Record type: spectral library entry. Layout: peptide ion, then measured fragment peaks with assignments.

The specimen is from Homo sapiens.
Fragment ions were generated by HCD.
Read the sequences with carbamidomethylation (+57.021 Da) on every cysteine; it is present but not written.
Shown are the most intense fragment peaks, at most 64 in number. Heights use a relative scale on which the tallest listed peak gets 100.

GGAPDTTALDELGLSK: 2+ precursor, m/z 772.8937
110.0718	30	?
115.0504	8	b2
120.0812	53	?
129.1024	45	y1-H2O
130.0860	9	y1-NH3
132.0657	30	?
136.0760	34	?
141.0657	20	?
141.1022	8	?
147.1132	20	y1
169.0972	10	?
173.1283	10	?
175.1199	18	?
177.1022	13	?
185.0921	38	?
185.1283	5	?
186.0875	19	b3
205.0967	19	?
213.0871	100	?
216.1341	10	y2-H2O
221.0923	13	?
227.1395	12	?
234.1448	43	y2
245.1496	91	?
273.1448	87	?
280.1290	15	?
284.1238	8	int. APD
296.1241	27	int. PDT-H2O
304.8388	8	?
314.1345	49	int. PDT
340.1638	13	?
347.2278	10	y3
358.1597	5	int. LDE
368.1603	15	?
371.1545	5	?
379.1602	5	?
397.1716	21	?
403.2299	15	?
404.2506	47	y4
415.1795	15	int. PDTT
436.2103	19	?
450.1971	5	?
458.2296	7	?
465.2304	9	?
468.2095	12	?
486.2216	16	int. PDTTA
493.2288	17	?
500.2126	12	?
517.3334	28	y5
517.7036	5	?
518.2038	8	?
599.3003	12	int. PDTTAL
646.3735	24	y6
662.3365	10	?
671.3488	30	y13-H2O++
680.3525	33	y13++
714.3264	9	?
761.4046	48	y7
874.4887	54	y8
945.5281	65	y9
1046.5719	54	y10
1147.6256	42	y11
1262.6447	40	y12
1359.6968	16	y13
Confidence: almost certain

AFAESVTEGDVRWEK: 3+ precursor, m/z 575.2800
110.0710	4	?
120.0808	100	imm F
129.1022	21	y1-H2O
130.0863	6	y1-NH3
136.0755	28	?
147.1124	7	y1
155.0812	4	?
159.0913	4	imm W
159.1125	10	int. SV-CO
169.1330	4	?
171.0761	4	?
171.1126	11	?
173.0915	9	int. AE-CO
175.1185	16	?
181.0967	4	?
185.1646	3	?
187.1073	5	int. SV
191.1175	62	a2
199.0709	3	int. ES-H2O
199.1079	7	?
199.1805	5	?
201.0867	13	int. AE
201.1230	3	int. VT
203.1019	4	int. TE-CO
217.0806	4	int. ES
219.1124	30	b2
221.1281	5	?
226.1187	6	?
231.0970	4	int. TE
233.1294	9	?
261.1245	5	?
270.1075	11	int. AES-H2O
288.1186	7	int. AES
290.1497	6	b3
303.2133	3	?
325.1866	5	?
341.1798	4	?
359.2039	9	y5++
369.1757	4	?
416.2962	5	?
445.2311	4	y7++
545.3411	9	?
560.2758	14	y9++
591.3601	4	?
609.8062	4	y10++
613.2944	9	?
616.8339	4	?
631.8438	3	?
653.3232	12	y11++
658.4191	5	?
673.3552	6	?
717.4038	14	y5
717.8479	7	y12++
750.3853	5	?
753.3641	12	y13++
772.4648	6	?
889.4518	13	y7
920.5150	4	?
930.5354	7	?
938.5211	3	?
1018.4910	8	y8
1051.6091	4	?
1115.6053	4	?
1119.5441	18	y9
Confidence: almost certain

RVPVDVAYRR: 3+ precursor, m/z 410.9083
102.0549	2	?
102.7676	7	?
112.0876	6	imm R-NH3
115.0873	3	?
119.9228	3	?
120.0808	2	b2-NH3++
127.0867	2	?
129.1026	6	?
130.0870	3	?
136.0760	5	imm Y
143.1184	3	?
147.1131	5	?
157.1089	4	y1-H2O
169.1339	7	int. VP-CO
175.1194	17	y1
177.1190	4	b3++
183.1131	2	?
187.0864	2	?
197.1290	2	int. VP
199.1798	1	?
211.1080	3	?
211.1559	5	?
212.6554	1	?
228.1344	6	?
228.1817	3	a2
234.1454	4	?
239.1507	2	b2-NH3
247.6453	2	y3++
256.1771	9	b2
260.1065	2	?
283.1654	4	y4++
312.1559	3	int. PVD
319.1115	4	?
324.1862	2	y5-NH3++
332.6983	100	y5++
347.2305	3	?
390.2122	2	y6++
402.6902	1	?
405.2328	12	prec-NH3+++
424.3052	2	a4
432.2557	5	?
452.3039	3	b4
477.2578	7	y3-NH3
488.2726	16	y8++
493.2451	4	?
494.2814	2	y3
495.3427	4	?
508.2884	2	?
528.8043	3	b9++
537.8079	11	y9++
542.7992	2	?
548.2950	10	y4-NH3
550.2996	4	b5-NH3
565.3204	4	y4
567.3262	49	b5
586.3348	3	?
591.3492	2	?
592.3093	5	?
647.3644	2	y5-NH3
666.3967	4	b6
689.3298	2	?
706.3549	5	?
737.4290	2	b7
762.3898	2	y6-NH3
Confidence: almost certain

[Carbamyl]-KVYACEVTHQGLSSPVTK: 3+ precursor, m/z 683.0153
110.0712	34	imm H
129.0657	6	?
129.1020	100	y1-H2O
130.0860	18	y1-NH3
133.0428	13	imm C(cam)
136.0752	30	imm Y
147.1123	25	y1
155.0811	27	?
169.1333	8	?
171.0759	17	?
172.1074	11	b1
175.1185	7	?
183.1485	13	?
201.0863	6	?
201.1222	6	int. VT
207.1124	7	int. YA-CO
210.1592	9	?
226.1541	13	?
230.1490	10	y2-H2O
232.1395	9	?
235.1077	6	int. YA
235.1432	6	?
242.1489	9	?
243.1802	7	a2
248.1597	36	y2
253.1651	12	b2-H2O
254.1484	12	b2-NH3
270.1438	9	?
271.1755	14	b2
301.1507	6	?
341.1806	7	?
361.1172	7	int. ACE
363.1998	7	?
371.1009	10	?
389.1069	9	?
389.2170	20	?
430.2284	10	?
442.2404	9	?
444.2809	20	y4
460.2523	8	?
515.2200	14	?
527.2899	7	y10++
618.3455	9	y6
669.0135	6	?
677.3400	14	prec-NH3+++
725.3933	30	?
764.3413	7	?
771.8821	9	y14++
772.3767	11	y14++ M+1
772.8433	10	?
788.4499	26	y8
807.3997	25	y15++
853.4474	25	?
856.4896	13	?
888.9301	19	y16++
895.4227	10	?
906.4391	6	?
916.5098	9	y9
924.4848	12	?
938.4641	12	y17++
954.4695	6	?
994.5023	6	?
1053.5521	10	?
1154.6136	11	y11
Confidence: almost certain

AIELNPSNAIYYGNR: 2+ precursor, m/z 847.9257
120.0806	6	?
129.1024	5	?
136.0755	4	imm Y
147.1125	4	?
157.1333	27	a2
175.1188	11	y1
185.1282	35	b2
185.1646	3	?
197.1284	6	?
201.1233	3	?
215.1386	6	int. IE-CO
225.1230	7	int. IE-H2O
228.1337	5	int. LN
237.1224	4	?
243.1339	8	int. IE
244.1651	4	?
254.1502	2	?
299.1712	4	int. NAI
314.1703	35	b3
339.1662	9	int. ELN-H2O
346.1815	7	y3
357.1744	6	int. ELN
367.2353	3	?
370.1705	6	int. PSNA
370.2097	3	?
383.1915	5	?
427.2540	6	b4
428.2107	5	?
470.2600	4	int. IELN
496.2757	4	?
509.2437	11	y4
577.7818	5	y10++
590.2863	4	?
672.3090	23	y5
759.3551	4	?
785.3960	13	y6
790.4216	4	?
791.3492	3	?
791.8655	3	?
815.9017	3	?
856.4320	11	y7
857.4235	4	?
900.4471	3	?
924.5196	5	?
947.5074	6	?
970.4687	9	y8
989.5681	4	?
1017.5665	3	?
1018.5503	4	?
1019.5468	5	?
1052.5787	3	?
1057.5077	10	y9
1089.5702	5	?
1090.5885	4	?
1136.5405	3	y10-H2O
1137.5353	8	y10-NH3
1154.5564	100	y10
1195.5721	3	?
1236.6201	3	?
1237.6545	4	?
1251.5823	4	y11-NH3
1268.5988	29	y11
1381.6812	9	y12
1510.7341	3	y13
Confidence: almost certain